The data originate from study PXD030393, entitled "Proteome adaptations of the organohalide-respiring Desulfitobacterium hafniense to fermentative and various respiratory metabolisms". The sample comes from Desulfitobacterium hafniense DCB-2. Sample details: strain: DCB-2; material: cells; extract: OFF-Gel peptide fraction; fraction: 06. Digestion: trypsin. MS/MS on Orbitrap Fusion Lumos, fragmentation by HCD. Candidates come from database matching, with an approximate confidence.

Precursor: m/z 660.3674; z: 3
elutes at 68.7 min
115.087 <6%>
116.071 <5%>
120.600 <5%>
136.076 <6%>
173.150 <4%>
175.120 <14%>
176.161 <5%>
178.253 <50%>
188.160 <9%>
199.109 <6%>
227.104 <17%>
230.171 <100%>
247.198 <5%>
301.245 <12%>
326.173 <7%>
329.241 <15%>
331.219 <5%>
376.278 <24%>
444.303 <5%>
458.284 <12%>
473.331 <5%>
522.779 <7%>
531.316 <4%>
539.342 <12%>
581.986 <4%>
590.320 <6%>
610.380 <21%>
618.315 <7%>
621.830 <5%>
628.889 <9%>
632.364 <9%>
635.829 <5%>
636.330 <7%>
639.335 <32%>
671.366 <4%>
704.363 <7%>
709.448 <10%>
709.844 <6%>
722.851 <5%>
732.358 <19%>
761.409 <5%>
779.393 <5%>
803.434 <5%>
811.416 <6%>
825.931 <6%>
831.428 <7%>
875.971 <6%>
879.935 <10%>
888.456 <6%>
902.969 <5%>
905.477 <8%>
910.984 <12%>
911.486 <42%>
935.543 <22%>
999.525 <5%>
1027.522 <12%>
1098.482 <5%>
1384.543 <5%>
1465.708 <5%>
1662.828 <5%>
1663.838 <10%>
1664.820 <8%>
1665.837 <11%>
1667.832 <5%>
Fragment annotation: y1 at 376.278, y2 at 539.342, y3 at 610.380, y4 at 709.448, y6 at 935.543, y11^2 at 761.409, y12^2 at 825.931, b1 at 329.241, b2 at 458.284, b3 at 618.315, b4 at 732.358, b5 at 831.428, b6 at 888.456, b7^2 at 522.779, b9^2 at 635.829, b7-NH3 at 1027.522, a1 at 301.245, a3 at 590.320, a4 at 704.363, a5 at 803.434, internal PQ(deam)V at 326.173, immonium Y at 136.076, tag ion at 230.171, b9^2 13C at 636.330
Candidates:
1. (tmt)-VEC(cam)NVGRPQ(deam)VAYK(tmt) - high, 98%
Mods: a TMT 6/10/11-plex tag on the N-terminus, carbamidomethylation on C3, deamidation on Q9 and a TMT 6/10/11-plex tag on K13
Error: +4.6 ppm
Bond coverage: 11 of 12
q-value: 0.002
Protein: Elongation factor G (fusA, B8G1W3)
Measured neutral mass: 1978.080 Da